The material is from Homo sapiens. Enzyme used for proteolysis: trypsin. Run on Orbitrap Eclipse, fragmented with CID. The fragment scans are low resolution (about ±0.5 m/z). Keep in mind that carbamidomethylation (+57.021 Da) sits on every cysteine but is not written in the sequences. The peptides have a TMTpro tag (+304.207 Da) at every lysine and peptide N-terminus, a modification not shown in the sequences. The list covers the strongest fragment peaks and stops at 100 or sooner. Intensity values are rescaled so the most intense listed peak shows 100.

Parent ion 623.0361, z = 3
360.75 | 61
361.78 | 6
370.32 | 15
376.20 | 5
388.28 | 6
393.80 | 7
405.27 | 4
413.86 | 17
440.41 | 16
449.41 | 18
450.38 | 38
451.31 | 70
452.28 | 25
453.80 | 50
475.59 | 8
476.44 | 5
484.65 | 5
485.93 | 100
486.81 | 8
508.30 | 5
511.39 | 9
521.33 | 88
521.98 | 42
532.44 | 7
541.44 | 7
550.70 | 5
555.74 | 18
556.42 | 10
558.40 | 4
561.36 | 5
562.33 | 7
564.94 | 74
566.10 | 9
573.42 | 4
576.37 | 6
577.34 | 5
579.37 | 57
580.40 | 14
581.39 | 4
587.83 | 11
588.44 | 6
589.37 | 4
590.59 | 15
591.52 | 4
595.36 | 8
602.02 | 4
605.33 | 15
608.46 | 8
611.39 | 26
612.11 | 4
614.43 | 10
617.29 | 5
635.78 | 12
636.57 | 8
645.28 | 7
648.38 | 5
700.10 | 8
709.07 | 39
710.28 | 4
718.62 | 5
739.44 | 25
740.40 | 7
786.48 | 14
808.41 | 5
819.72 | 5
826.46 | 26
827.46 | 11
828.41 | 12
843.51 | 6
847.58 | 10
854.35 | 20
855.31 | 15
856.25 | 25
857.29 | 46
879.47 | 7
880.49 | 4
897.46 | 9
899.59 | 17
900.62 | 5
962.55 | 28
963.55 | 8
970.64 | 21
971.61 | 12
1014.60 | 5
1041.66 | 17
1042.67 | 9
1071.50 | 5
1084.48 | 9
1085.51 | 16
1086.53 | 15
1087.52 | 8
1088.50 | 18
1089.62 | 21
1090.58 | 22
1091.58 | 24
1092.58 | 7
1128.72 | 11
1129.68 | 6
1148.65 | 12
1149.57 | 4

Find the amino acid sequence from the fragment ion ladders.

Charge 3+ and m/z 623.0361 put the neutral mass of the precursor at 1866.086 Da.

Reading the y ions from the C-terminus, with water plus a proton (19.018) as the start:
y1 451.31: +432.29 = K(+304.21)
y2 579.37: +128.06 = Q
y3 739.44: +160.07 = C(+57.02)
y4 826.46: +87.02 = S
y5 897.46: +71.00 = A
What remains between the final y ion and the whole peptide (MH+)? 969.63 = unidentified residues

Start at 1.007 (a proton) and follow the b series from the N-terminus:
b1 376.20: +375.19 = A with the terminal +304.21
b3 576.37: +200.17 = a mass that would fit A + E, or L/I + S, or T + V
b5 786.48: +210.11 = a mass that would fit L/I + P
b6 899.59: +113.11 = L/I
b7 970.64: +71.05 = A
b8 1041.66: +71.02 = A
b9 1128.72: +87.06 = S
Taking water and the last b ion from MH+ leaves 720.36 = unidentified residues

Putting the steps together: A[200.17 Da][210.11 Da]LAASCQK. This is not a full sequence. Each L may be isoleucine.

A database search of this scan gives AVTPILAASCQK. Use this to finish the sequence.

200.17 = VT (calculated 200.116)
210.11 = PI (calculated 210.137)
Total: 1866.089 Da calculated, 1866.086 Da from the precursor.

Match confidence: confident
Matched peaks: y1 at 451.31; y2 at 579.37; y3 at 739.44; y3 2+ at 370.32; y4 at 826.46; y4 2+ at 413.86; y5 at 897.46; y5 2+ at 449.41; y7 2+ at 541.44; b1 at 376.20; b3 at 576.37; b5 at 786.48; b6 at 899.59; b6 2+ at 450.38; b7 at 970.64; b7 2+ at 485.93; b8 at 1041.66; b8 2+ at 521.33; b9 at 1128.72; b9 2+ at 564.94; b11 2+ at 709.07; y2-H2O at 561.36; y2-NH3 at 562.33; y4-H2O at 808.41; y5-H2O at 879.47; b3-H2O at 558.40; b11-H2O 2+ at 700.10; y1 isotope at 452.28; y2 isotope at 580.40; y3 isotope at 740.40; y4 isotope at 827.46; b6 isotope at 900.62; b7 isotope at 971.61; b8 isotope at 1042.67; b9 isotope at 1129.68